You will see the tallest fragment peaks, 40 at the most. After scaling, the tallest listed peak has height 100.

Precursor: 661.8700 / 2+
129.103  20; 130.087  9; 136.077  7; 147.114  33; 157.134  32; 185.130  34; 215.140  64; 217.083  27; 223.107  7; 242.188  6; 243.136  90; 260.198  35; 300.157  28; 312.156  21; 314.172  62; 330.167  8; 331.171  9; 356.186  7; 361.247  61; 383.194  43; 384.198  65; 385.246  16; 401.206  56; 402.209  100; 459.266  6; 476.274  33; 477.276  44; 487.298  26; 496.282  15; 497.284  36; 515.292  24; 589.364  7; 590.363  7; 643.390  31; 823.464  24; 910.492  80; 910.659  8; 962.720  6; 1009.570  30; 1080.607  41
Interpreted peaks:
- y1 +K, 147.114
- y2 +L, 260.198
- y3 +T, 361.247
- y4 +D, 476.274
- y5 +I, 589.364
- y7 +YA, 823.464
- y8 +S, 910.492
- y9 +V, 1009.570
- y10 +A, 1080.607
- b2 +LE, 243.136
- b3 +A, 314.172
- y1-H2O, 129.103
- y1-NH3, 130.087
- y2-H2O, 242.188
- y9-H2O^2+, 496.282
- a2, 215.140
- int AI-CO, 157.134
- int AI, 185.130
- int DT, 217.083
- int EAV, 300.157
- int IDT-H2O, 312.156
- int IDT, 330.167
- int AIDT, 401.206
- immonium Y, 136.077
Suggested sequence: LEAVSYAIDTLK (confidence 99%)
Theoretical neutral mass: 1321.7129 Da
Bond coverage: 9 of 11
Protein match: Molybdopterin synthase catalytic subunit (MOCS2, O96007)
Residues: 148-159
Organism: Homo sapiens
Neutral mass: 1321.725 Da
Residues whose order the peaks leave open: L1-E2, Y6-A7

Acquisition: The sample originates from Homo sapiens. Fragmentation = HCD.